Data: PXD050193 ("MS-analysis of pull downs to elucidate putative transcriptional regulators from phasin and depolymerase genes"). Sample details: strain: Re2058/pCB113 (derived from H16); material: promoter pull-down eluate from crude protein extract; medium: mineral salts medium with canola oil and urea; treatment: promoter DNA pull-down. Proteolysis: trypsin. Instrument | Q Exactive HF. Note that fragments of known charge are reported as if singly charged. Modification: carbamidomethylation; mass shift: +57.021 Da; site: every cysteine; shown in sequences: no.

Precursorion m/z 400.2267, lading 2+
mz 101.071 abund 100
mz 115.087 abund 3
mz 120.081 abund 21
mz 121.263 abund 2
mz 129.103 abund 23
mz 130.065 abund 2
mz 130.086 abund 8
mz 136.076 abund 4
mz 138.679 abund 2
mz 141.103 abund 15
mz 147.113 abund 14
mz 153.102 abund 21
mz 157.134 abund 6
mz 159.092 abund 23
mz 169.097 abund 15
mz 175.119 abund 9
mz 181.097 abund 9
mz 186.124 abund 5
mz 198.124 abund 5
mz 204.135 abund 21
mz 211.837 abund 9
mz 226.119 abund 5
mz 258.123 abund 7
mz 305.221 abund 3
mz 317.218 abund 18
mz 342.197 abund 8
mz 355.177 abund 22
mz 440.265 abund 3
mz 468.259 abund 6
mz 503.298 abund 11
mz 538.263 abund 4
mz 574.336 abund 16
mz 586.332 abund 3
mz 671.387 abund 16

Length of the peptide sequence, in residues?
It contains 7 residues.

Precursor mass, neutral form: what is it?
By the relation M = (m/z − 1.00728) × 2, M is 798.439 Da.

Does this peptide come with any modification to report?
No.

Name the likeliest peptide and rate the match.
QPAWLGK
Reliability: almost certain, 99%

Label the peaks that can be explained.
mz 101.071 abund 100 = a1
mz 115.087 abund 3 = ?
mz 120.081 abund 21 = ?
mz 121.263 abund 2 = ?
mz 129.103 abund 23 = y1-H2O
mz 130.065 abund 2 = ?
mz 130.086 abund 8 = y1-NH3
mz 136.076 abund 4 = ?
mz 138.679 abund 2 = ?
mz 141.103 abund 15 = int PA-CO
mz 147.113 abund 14 = y1
mz 153.102 abund 21 = ?
mz 157.134 abund 6 = ?
mz 159.092 abund 23 = imm(W)
mz 169.097 abund 15 = int PA
mz 175.119 abund 9 = ?
mz 181.097 abund 9 = ?
mz 186.124 abund 5 = y2-H2O
mz 198.124 abund 5 = a2
mz 204.135 abund 21 = y2
mz 211.837 abund 9 = ?
mz 226.119 abund 5 = b2
mz 258.123 abund 7 = int AW
mz 305.221 abund 3 = ?
mz 317.218 abund 18 = y3
mz 342.197 abund 8 = ?
mz 355.177 abund 22 = int PAW
mz 440.265 abund 3 = ?
mz 468.259 abund 6 = int PAWL
mz 503.298 abund 11 = y4
mz 538.263 abund 4 = ?
mz 574.336 abund 16 = y5
mz 586.332 abund 3 = ?
mz 671.387 abund 16 = y6

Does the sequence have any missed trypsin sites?
Zero missed sites.

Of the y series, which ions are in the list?
y1, y2, y3, y4, y5 and y6.

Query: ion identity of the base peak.
The m/z 101.071 peak is a1, meaning the first residue (Q), charge 1+, minus CO.